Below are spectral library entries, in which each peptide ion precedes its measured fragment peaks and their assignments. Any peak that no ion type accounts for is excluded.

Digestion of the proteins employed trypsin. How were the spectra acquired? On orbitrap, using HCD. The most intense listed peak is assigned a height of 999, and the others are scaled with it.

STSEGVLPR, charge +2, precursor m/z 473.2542
161.092 385 a2
171.077 299 b2-H2O
189.087 485 b2
199.073 135 int. SE-H2O
217.082 166 int. SE
258.109 139 b3-H2O
272.172 281 y2
385.257 305 y3
484.326 149 y4
541.346 999 y5
670.388 369 y6
757.418 917 y7
Posterior probability: 99%

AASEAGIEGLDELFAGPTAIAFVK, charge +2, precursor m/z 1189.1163
129.102 120 y1-H2O
147.113 214 y1
230.114 135 b3
246.182 210 y2
270.108 149 int. ASE-H2O
288.120 266 int. ASE
345.139 137 int. SEAG
359.155 143 b4
371.193 124 int. EAGI
393.251 288 y3
430.193 118 b5
464.287 525 y4
469.207 328 b6-H2O
487.211 251 b6
572.305 223 a7
577.369 204 y5
582.295 311 b7-H2O
600.299 364 b7
711.331 192 b8-H2O
786.368 209 b9
846.504 325 y8
903.525 999 y9
974.566 811 y10
1121.639 851 y11
1143.524 169 b12
1234.721 209 y12
1363.752 270 y13
1478.786 699 y14
1648.892 779 y16
1759.924 136 y17-H2O
1760.926 186 y17-NH3
1777.935 616 y17
1778.938 772 y17 13C
Posterior probability: 99%

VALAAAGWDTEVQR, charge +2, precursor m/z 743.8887
171.113 319 b2
175.119 208 y1
185.129 123 int. AL
256.166 182 int. ALA
284.197 322 b3
327.201 223 int. ALAA
355.233 143 b4
402.246 90 y3
426.272 106 b5
632.338 218 y5
747.362 226 y6
933.436 338 y7
990.462 999 y8
1061.498 808 y9
1132.537 561 y10
1203.576 364 y11
Posterior probability: 99%